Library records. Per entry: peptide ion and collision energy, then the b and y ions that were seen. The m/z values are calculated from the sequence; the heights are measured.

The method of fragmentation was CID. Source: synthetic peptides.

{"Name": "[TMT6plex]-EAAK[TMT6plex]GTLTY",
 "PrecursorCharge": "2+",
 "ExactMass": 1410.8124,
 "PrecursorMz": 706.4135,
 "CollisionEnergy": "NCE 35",
 "productMz": [283.129, 359.213, 430.250, 458.287, 501.287, 508.811, 565.353, 615.877, 858.545, 911.540, 915.566, 982.577, 1016.614, 1053.614, 1129.698],
 "h": [10, 160, 290, 90, 70, 500, 859, 999, 40, 100, 20, 100, 20, 200, 30],
 "assignment": ["y2", "b1", "b2", "b5++", "b3", "b6++", "b7++", "b8++", "b4", "y6", "b5", "y7", "b6", "y8", "b7"]}

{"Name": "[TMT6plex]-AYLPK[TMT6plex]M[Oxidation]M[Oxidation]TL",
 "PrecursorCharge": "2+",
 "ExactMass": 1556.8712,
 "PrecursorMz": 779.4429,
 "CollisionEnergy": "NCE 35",
 "productMz": [301.207, 464.271, 491.269, 516.336, 577.355, 589.854, 629.343, 663.372, 674.407, 713.896, 884.478, 981.531, 1031.665, 1094.615, 1178.701, 1257.678],
 "h": [190, 509, 40, 130, 999, 110, 30, 160, 50, 370, 20, 729, 80, 200, 10, 170],
 "assignment": ["b1", "b2", "y6++", "b5++", "b3", "b6++", "y8++", "b7++", "b4", "b8++", "y5", "y6", "b5", "y7", "b6", "y8"]}

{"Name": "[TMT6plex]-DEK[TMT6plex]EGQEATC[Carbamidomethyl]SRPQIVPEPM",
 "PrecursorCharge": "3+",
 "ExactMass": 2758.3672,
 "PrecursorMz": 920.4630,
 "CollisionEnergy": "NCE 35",
 "productMz": [345.197, 473.206, 480.774, 572.275, 573.314, 637.835, 673.354, 723.877, 803.893, 900.424, 925.459, 960.540, 1038.015, 1066.571, 1094.557, 1144.091, 1145.620, 1208.096, 1257.139, 1414.682, 1485.719],
 "h": [20, 40, 20, 10, 20, 50, 30, 20, 20, 20, 10, 10, 30, 10, 210, 999, 30, 30, 619, 10, 10],
 "assignment": ["b1", "y4", "b4++", "y5", "b6++", "b7++", "b8++", "b9++", "b10++", "y16++", "b12++", "b4", "b14++", "y9", "b15++", "b16++", "b6", "y19++", "b18++", "y12", "y13"]}

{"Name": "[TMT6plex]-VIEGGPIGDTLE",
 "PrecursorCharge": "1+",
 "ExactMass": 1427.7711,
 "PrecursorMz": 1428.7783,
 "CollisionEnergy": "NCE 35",
 "productMz": [442.323, 571.365, 628.387, 685.408, 744.377, 782.461, 801.399, 858.420, 895.545, 952.567, 987.463, 1067.593, 1100.547, 1168.641, 1281.725],
 "h": [50, 200, 110, 170, 40, 60, 20, 30, 290, 120, 20, 999, 50, 250, 470],
 "assignment": ["b2", "b3", "b4", "b5", "y7", "b6", "y8", "y9", "b7", "b8", "y10", "b9", "y11", "b10", "b11"]}

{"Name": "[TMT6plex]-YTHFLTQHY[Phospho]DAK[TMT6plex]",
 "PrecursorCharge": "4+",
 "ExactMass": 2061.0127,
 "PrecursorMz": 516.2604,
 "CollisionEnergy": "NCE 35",
 "productMz": [316.174, 376.276, 389.708, 391.183, 393.234, 403.188, 419.891, 428.878, 446.250, 447.313, 471.718, 477.901, 494.281, 496.774, 500.901, 523.587, 535.747, 539.243, 557.269, 560.803, 562.340, 562.922, 586.271, 629.333, 631.340, 642.813, 716.347, 750.847, 778.409, 805.369, 808.361, 891.493, 942.428, 1120.599],
 "h": [649, 370, 589, 50, 60, 20, 250, 30, 230, 470, 529, 170, 320, 320, 519, 20, 20, 709, 40, 210, 440, 260, 879, 220, 619, 769, 999, 10, 40, 210, 70, 10, 40, 10],
 "assignment": ["b3++", "y1", "b4++", "y7+++", "b1", "y4++", "b8+++", "y8+++", "b5++", "y2", "y5++", "y9+++", "b2", "b6++", "b9+++", "y10+++", "y6++", "b10+++", "y11+++", "b7++", "y3", "b11+++", "y7++", "b8++", "b3", "y8++", "y9++", "b9++", "b4", "y4", "b10++", "b5", "y5", "b7"]}

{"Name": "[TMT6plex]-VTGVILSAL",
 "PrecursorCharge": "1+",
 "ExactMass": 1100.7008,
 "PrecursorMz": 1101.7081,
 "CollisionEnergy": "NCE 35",
 "productMz": [329.239, 430.286, 487.308, 586.376, 699.460, 773.477, 812.544, 899.576, 970.613],
 "h": [30, 60, 170, 569, 869, 20, 999, 749, 360],
 "assignment": ["b1", "b2", "b3", "b4", "b5", "y8", "b6", "b7", "b8"]}

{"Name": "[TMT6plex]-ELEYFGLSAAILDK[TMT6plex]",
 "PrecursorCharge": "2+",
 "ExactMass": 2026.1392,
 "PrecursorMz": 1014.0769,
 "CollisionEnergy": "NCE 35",
 "productMz": [359.213, 376.276, 472.297, 491.303, 558.845, 601.339, 604.387, 717.471, 764.403, 788.508, 859.545, 911.471, 946.577, 968.493, 1059.661, 1081.577, 1116.683, 1168.609, 1239.646, 1263.751, 1310.683, 1423.767, 1426.814, 1536.851, 1555.857, 1651.878, 1668.941],
 "h": [270, 949, 240, 240, 10, 989, 549, 380, 809, 470, 430, 869, 939, 639, 210, 829, 999, 460, 210, 809, 629, 460, 709, 240, 270, 959, 240],
 "assignment": ["b1", "y1", "b2", "y2", "y9++", "b3", "y3", "y4", "b4", "y5", "y6", "b5", "y7", "b6", "y8", "b7", "y9", "b8", "b9", "y10", "b10", "b11", "y11", "b12", "y12", "b13", "y13"]}

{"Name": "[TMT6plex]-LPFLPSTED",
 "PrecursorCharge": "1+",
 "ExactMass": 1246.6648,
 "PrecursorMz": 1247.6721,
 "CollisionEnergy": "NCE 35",
 "productMz": [440.307, 548.220, 587.375, 661.304, 700.460, 797.512, 808.372, 884.544, 905.425, 985.592, 1114.635],
 "h": [20, 380, 360, 100, 999, 20, 10, 70, 559, 100, 669],
 "assignment": ["b2", "y5", "b3", "y6", "b4", "b5", "y7", "b6", "y8", "b7", "b8"]}

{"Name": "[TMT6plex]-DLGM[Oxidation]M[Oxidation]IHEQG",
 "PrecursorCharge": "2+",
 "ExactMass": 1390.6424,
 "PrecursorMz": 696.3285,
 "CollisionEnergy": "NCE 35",
 "productMz": [333.140, 345.197, 458.281, 470.199, 515.303, 524.234, 530.262, 583.283, 594.783, 658.812, 662.338, 730.319, 809.373, 922.458, 934.376, 1047.460, 1059.516, 1188.559],
 "h": [30, 120, 30, 200, 30, 10, 440, 40, 999, 929, 60, 20, 90, 300, 20, 70, 110, 30],
 "assignment": ["y3", "b1", "b2", "y4", "b3", "y9++", "b7++", "y5", "b8++", "b9++", "b4", "y6", "b5", "b6", "y8", "y9", "b7", "b8"]}

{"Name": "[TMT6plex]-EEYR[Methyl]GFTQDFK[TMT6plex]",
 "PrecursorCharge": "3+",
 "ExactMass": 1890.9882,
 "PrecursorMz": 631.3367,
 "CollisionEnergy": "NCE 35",
 "productMz": [359.213, 376.276, 411.221, 439.732, 488.255, 507.777, 513.266, 523.344, 536.287, 563.790, 621.346, 638.371, 651.319, 685.333, 702.877, 758.867, 766.430, 767.399, 821.435, 867.477, 1014.546, 1071.567, 1369.659],
 "h": [70, 110, 40, 20, 240, 20, 430, 589, 20, 30, 30, 90, 110, 999, 440, 40, 90, 160, 10, 500, 20, 40, 20],
 "assignment": ["b1", "y1", "b4++", "b5++", "b2", "y6++", "b6++", "y2", "y7++", "b7++", "y8++", "y3", "b3", "b9++", "y9++", "b10++", "y4", "y10++", "b4", "y5", "y6", "y7", "b9"]}

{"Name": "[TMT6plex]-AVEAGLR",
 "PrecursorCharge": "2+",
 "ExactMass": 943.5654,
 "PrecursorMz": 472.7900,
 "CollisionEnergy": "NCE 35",
 "productMz": [175.119, 273.156, 288.203, 301.207, 345.224, 400.276, 416.262, 529.318, 600.355, 644.373, 657.377, 770.461],
 "h": [639, 100, 749, 10, 719, 10, 180, 250, 949, 10, 250, 999],
 "assignment": ["y1", "y5++", "y2", "b1", "y3", "b2", "y4", "b3", "b4", "y6", "b5", "b6"]}

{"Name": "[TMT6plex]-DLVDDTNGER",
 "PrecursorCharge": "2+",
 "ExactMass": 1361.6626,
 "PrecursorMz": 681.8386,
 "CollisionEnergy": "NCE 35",
 "productMz": [345.197, 346.154, 361.183, 458.281, 475.226, 557.350, 576.274, 672.377, 691.301, 787.404, 806.328, 888.451, 905.396, 1002.494, 1018.480, 1059.516, 1188.558],
 "h": [220, 30, 20, 170, 30, 190, 999, 460, 410, 919, 120, 60, 140, 70, 150, 40, 130],
 "assignment": ["b1", "y6++", "y3", "b2", "y4", "b3", "y5", "b4", "y6", "b5", "y7", "b6", "y8", "b7", "y9", "b8", "b9"]}

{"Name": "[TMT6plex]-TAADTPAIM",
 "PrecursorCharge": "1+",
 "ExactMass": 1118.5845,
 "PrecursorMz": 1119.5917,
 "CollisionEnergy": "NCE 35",
 "productMz": [331.218, 402.255, 431.232, 473.292, 588.319, 689.367, 786.419, 857.457, 970.541],
 "h": [20, 70, 10, 100, 999, 599, 40, 460, 999],
 "assignment": ["b1", "b2", "y4", "b3", "b4", "b5", "b6", "b7", "b8"]}